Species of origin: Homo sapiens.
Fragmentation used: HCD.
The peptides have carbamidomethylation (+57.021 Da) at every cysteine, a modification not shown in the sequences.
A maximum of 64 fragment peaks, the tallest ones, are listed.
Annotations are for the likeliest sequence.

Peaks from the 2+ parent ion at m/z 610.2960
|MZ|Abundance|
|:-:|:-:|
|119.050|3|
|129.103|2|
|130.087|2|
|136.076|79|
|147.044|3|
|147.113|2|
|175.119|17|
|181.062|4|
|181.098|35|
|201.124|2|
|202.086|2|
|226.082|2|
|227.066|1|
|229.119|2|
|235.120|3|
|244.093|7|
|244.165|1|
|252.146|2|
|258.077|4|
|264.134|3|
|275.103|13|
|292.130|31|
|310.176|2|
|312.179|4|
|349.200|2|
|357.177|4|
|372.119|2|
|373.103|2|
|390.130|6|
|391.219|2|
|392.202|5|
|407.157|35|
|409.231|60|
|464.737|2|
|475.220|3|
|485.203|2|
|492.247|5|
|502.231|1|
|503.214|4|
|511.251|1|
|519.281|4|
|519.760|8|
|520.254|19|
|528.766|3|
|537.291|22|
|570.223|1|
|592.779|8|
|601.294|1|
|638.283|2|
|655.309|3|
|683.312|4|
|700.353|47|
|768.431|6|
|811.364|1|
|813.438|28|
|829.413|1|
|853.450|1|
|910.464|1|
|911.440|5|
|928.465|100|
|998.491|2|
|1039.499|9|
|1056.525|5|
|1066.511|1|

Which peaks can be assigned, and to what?
  175.12 y1
  312.18 y2
  409.23 y3
  537.29 y4
  700.35 y5
  813.44 y6
  928.47 y7
  464.74 y7^2+
  1056.53 y8
  528.77 y8^2+
  292.13 b2
  407.16 b3
  811.36 b6
  391.22 y3-H2O
  392.20 y3-NH3
  519.28 y4-H2O
  910.46 y7-H2O
  911.44 y7-NH3
  1039.50 y8-NH3
  519.76 y8-H2O^2+
  275.10 b2-NH3
  390.13 b3-NH3
  502.23 b4-H2O
  503.21 b4-NH3
  264.13 a2
  601.29 parent-H2O^2+
  201.12 int(DL-CO)
  229.12 int(DL)
  235.12 int(PH)
  244.09 int(QD)
  357.18 int(QDL)
  136.08 imm(Y)

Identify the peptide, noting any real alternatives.
#1 YQDLYQPHR (firm)

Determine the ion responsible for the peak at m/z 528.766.
The signal at m/z 528.766 corresponds to y8^2+, namely the last 8 residues (QDLYQPHR), charge 2+.